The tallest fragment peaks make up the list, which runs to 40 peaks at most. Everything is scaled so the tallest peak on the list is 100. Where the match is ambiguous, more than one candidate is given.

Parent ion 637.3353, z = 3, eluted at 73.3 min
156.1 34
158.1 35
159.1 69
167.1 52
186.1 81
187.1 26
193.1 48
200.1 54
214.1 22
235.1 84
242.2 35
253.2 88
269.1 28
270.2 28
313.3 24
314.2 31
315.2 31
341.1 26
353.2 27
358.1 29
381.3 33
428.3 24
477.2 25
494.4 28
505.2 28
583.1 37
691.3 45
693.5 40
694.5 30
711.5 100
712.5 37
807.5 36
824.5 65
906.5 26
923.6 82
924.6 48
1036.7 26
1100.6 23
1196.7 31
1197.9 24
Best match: (+57.02)-AGAGLSSLC(+57.02)LVLSTRPHN [0.35]
Measured neutral mass: 1908.984 Da
Identified fragments: 270.2 = y(2), 711.5 = y(6), 824.5 = y(7), 923.6 = y(8), 1036.7 = y(9), 1196.7 = y(10), 186.1 = b(2), 314.2 = b(4), 214.1 = b(5)++, 494.4 = b(10)++, 807.5 = y(7)-NH3, 906.5 = y(8)-NH3, 158.1 = a(2), 712.5 = y(6) isotope, 924.6 = y(8) isotope, 1197.9 = y(10) isotope

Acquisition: Cleavage enzyme: trypsin. Fragmentation method: HCD. Expect fragment mass errors of up to 0.5 m/z.